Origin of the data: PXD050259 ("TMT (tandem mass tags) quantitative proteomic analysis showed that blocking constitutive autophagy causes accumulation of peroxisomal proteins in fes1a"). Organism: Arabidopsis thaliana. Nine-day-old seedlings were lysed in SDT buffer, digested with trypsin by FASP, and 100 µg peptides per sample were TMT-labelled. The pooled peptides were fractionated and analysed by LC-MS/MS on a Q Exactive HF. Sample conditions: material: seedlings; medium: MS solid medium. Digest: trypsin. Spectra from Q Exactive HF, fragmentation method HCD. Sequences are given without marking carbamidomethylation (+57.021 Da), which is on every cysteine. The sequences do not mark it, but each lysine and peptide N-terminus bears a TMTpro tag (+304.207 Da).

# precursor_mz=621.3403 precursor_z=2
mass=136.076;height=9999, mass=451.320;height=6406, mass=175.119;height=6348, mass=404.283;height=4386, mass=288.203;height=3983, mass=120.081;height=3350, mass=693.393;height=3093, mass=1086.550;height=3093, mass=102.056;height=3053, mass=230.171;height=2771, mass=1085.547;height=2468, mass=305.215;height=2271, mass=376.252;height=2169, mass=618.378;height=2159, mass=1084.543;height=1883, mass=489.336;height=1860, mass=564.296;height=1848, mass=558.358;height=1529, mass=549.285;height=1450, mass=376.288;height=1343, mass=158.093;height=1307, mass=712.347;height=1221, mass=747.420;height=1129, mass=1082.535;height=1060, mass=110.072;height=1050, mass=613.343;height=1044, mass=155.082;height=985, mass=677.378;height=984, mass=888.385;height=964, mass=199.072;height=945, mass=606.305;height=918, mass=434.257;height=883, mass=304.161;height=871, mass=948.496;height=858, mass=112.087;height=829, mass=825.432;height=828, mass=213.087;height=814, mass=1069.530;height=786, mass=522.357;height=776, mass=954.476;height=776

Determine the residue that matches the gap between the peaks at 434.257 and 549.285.
Delta = 115.028; match: aspartate (D) (residue mass 115.027).

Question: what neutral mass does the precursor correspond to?
(m/z − 1.00728) × 2 = 1240.666 Da.

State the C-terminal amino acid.
Arginine (R).

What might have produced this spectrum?
EDYLELR 99%

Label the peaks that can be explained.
{"102.056": "Imm-E", "112.087": "Imm-R-NH3", "136.076": "Imm-Y", "158.093": "y1-NH3", "175.119": "y1", "288.203": "y2", "305.215": "whole tag", "434.257": "b1", "549.285": "b2", "693.393": "y5", "712.347": "b3", "825.432": "b4", "954.476": "b5"}